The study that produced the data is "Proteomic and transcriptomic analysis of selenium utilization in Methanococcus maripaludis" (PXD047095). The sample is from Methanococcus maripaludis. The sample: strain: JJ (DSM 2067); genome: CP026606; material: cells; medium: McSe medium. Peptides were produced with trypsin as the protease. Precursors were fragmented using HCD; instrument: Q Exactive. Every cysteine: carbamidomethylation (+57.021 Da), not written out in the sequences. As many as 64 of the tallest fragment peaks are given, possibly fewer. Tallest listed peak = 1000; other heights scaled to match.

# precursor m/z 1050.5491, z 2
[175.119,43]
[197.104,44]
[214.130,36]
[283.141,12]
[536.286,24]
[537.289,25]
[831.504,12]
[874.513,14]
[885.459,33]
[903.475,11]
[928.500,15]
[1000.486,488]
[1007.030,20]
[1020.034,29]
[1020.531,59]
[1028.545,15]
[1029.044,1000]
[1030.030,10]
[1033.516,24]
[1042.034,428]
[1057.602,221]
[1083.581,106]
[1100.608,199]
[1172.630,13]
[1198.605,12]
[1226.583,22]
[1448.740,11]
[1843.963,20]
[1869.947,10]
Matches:
1. GRPANIFEDPETK(carb)NLTVR	0.35
Fragment ions:
175.119  y1
197.104  b2-NH3
214.130  b2
283.141  internal-PAN
874.513  y7
885.459  b8
1000.486  b9
1042.034  parent-NH3++
1083.581  y9-NH3
1100.608  y9
1198.605  y10-NH3
1226.583  b11
1869.947  y16-NH3